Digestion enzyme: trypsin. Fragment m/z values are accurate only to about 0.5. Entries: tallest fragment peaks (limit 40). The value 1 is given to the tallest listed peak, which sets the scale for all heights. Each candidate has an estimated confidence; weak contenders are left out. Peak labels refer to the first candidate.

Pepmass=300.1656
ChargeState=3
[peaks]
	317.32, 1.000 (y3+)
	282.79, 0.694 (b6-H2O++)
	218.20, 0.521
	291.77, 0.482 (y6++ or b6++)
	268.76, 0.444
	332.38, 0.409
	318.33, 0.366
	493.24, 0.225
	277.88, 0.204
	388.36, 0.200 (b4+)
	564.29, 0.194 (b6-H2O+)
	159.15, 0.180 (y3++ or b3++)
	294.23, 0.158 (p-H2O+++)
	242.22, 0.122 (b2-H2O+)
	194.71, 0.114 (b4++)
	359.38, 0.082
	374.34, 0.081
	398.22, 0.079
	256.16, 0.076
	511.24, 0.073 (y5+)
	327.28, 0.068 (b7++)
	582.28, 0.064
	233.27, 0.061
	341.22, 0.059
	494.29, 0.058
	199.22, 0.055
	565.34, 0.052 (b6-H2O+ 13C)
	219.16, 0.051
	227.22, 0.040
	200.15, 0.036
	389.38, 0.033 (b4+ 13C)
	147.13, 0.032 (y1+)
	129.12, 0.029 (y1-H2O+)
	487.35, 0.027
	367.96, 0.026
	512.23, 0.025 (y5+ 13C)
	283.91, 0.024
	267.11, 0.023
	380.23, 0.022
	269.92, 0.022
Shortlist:
  MQGAPPAVK - 0.90
Modifications: none
Elemental formula: C39H67N11O11S
Explained intensity: 53%
Bond coverage: 4 of 8
Measured neutral mass: 897.475 Da